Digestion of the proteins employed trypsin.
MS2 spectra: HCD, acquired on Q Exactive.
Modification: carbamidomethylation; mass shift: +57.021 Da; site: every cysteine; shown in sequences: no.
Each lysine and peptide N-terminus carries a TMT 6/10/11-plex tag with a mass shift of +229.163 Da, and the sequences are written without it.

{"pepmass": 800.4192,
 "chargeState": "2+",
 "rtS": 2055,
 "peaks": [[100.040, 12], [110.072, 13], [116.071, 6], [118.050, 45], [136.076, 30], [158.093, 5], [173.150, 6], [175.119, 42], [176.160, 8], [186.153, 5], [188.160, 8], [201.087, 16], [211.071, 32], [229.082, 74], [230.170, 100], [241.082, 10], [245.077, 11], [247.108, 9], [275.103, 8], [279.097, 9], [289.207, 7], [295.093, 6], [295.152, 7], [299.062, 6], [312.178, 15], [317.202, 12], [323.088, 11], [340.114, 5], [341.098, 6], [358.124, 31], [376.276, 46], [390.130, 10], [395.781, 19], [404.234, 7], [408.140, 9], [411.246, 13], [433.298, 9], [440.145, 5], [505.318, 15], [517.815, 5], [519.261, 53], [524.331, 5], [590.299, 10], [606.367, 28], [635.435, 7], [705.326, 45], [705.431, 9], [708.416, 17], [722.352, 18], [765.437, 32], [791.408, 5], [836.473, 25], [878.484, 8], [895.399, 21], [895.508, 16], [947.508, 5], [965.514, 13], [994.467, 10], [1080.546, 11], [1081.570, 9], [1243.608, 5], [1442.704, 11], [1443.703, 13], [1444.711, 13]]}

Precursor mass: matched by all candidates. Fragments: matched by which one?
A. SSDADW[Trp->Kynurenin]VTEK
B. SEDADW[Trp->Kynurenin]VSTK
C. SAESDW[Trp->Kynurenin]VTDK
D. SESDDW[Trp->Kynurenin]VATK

SSDADW[Trp->Kynurenin]VTEK, choice A. Match counts for b and y ions: 13 for A, 2 for B, 2 for C and 2 for D.

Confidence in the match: very likely
Identified fragments:
cleaved tag	230.170
a1	289.207
b1	317.202
y1	376.276
b2	404.234
y2	505.318
b3	519.261
b4	590.299
y3	606.367
b5	705.326
y4	705.431
parent-H2O²⁺	791.408
y5-NH3	878.484
b6	895.399
y5	895.508
b7	994.467
y7	1081.570